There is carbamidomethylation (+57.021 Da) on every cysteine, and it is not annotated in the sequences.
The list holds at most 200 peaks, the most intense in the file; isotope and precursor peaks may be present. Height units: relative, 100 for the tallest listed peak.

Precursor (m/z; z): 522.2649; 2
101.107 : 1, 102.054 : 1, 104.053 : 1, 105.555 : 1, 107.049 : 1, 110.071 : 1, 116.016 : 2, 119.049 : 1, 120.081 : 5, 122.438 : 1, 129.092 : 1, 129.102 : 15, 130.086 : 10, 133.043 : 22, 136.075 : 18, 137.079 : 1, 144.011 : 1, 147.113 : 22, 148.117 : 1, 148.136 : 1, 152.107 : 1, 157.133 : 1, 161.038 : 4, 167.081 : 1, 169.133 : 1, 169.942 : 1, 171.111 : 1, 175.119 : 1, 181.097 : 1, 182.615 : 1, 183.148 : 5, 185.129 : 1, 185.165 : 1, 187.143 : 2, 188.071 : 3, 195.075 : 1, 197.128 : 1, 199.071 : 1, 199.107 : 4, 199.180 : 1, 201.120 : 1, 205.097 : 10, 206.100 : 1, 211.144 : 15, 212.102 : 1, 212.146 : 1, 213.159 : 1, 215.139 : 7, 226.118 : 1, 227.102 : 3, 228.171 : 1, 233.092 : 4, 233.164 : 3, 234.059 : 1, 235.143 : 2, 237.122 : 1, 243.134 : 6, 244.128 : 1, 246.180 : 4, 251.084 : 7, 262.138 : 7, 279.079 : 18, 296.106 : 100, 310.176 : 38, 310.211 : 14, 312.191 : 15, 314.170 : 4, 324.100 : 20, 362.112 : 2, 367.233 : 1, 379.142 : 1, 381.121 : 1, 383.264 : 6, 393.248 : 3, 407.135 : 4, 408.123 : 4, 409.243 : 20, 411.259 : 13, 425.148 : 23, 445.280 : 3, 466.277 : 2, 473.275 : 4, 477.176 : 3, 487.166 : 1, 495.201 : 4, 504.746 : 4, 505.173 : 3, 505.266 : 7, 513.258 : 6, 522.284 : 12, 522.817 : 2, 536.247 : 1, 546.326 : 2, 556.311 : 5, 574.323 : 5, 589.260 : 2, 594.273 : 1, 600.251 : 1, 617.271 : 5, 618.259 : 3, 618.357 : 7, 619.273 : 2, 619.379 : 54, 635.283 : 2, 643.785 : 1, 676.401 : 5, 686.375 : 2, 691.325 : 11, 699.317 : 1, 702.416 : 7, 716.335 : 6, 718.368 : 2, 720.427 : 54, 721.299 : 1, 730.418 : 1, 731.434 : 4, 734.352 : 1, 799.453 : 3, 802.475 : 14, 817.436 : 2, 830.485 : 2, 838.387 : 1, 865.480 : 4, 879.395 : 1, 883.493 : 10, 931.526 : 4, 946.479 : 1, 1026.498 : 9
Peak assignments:
147.113: y1
310.176: y2
409.243: y3
619.379: y5
720.427: y6
883.493: y7
324.100: b2
425.148: b3
635.283: b5
734.352: b6
129.102: y1-H2O
130.086: y1-NH3
702.416: y6-H2O
865.480: y7-H2O
407.135: b3-H2O
617.271: b5-H2O
716.335: b6-H2O
133.043: a1
296.106: a2
513.258: precursor-H2O++
171.111: int. TP-CO
181.097: int. TP-H2O
183.148: int. PL-CO
185.165: int. LV-CO
199.107: int. TP
211.144: int. PL
213.159: int. LV
310.211: int. PLV
312.191: int. TPL
411.259: int. TPLV
473.275: int. PLVY
101.107: imm. K
136.075: imm. Y
137.079: imm. Y iso1
148.117: y1 iso1
212.146: int. PL iso1
ID: CYTPLVYK
Chance of being right: 99%
Modified residues: only the fixed ones | Molecular formula: C49H74N10O13S | Explained intensity: 66% | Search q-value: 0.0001 | Neutral mass: 1042.515 Da | Stretches of unproven order: P4-L5

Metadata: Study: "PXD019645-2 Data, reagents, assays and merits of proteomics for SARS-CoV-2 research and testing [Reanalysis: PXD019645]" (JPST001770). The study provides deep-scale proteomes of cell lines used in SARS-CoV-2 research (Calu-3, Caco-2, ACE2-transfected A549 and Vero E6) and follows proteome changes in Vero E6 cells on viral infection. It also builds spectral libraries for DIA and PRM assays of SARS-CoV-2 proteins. Peptides were produced with trypsin as the protease. Source instrument: Orbitrap Fusion Lumos.